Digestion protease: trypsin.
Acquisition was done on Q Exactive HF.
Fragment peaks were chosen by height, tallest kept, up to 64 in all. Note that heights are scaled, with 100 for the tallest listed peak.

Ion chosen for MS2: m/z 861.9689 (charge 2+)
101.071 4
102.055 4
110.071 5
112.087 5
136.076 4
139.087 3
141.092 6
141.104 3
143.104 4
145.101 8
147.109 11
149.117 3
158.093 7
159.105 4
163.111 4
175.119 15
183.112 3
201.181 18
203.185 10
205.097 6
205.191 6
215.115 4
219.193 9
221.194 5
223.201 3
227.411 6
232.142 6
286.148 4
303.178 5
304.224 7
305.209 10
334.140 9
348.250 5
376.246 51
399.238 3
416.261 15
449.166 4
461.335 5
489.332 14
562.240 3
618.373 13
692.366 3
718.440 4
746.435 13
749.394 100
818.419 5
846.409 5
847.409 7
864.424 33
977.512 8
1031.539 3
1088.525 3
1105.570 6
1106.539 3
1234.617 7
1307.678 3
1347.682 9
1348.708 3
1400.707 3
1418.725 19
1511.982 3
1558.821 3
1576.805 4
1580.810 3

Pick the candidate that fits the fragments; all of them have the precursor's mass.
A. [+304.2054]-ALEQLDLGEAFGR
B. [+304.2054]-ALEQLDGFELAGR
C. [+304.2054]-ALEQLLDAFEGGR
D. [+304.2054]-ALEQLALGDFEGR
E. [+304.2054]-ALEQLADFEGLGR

Best fit: B

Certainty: confident
Ions assigned: 749.394 -> y7; 376.246 -> b1; 864.424 -> y8; 175.119 -> y1; 416.261 -> y4; 489.332 -> b2; 746.435 -> b4; 618.373 -> b3; 1347.682 -> y12; 334.140 -> internal-GFE; 977.512 -> y9; 158.093 -> y1-NH3; 847.409 -> y8-NH3; 1234.617 -> y11; 205.097 -> internal-GF; 232.142 -> y2; 1105.570 -> y10; 348.250 -> a1; 112.087 -> imm(R-NH3); 303.178 -> y3; 461.335 -> a2; 846.409 -> y8-H2O; 718.440 -> a4; 102.055 -> imm(E); 101.071 -> imm(Q); 215.115 -> y2-NH3; 449.166 -> internal-DGFE; 286.148 -> y3-NH3; 1088.525 -> y10-NH3; 692.366 -> y6; 399.238 -> y4-NH3; 1307.678 -> b9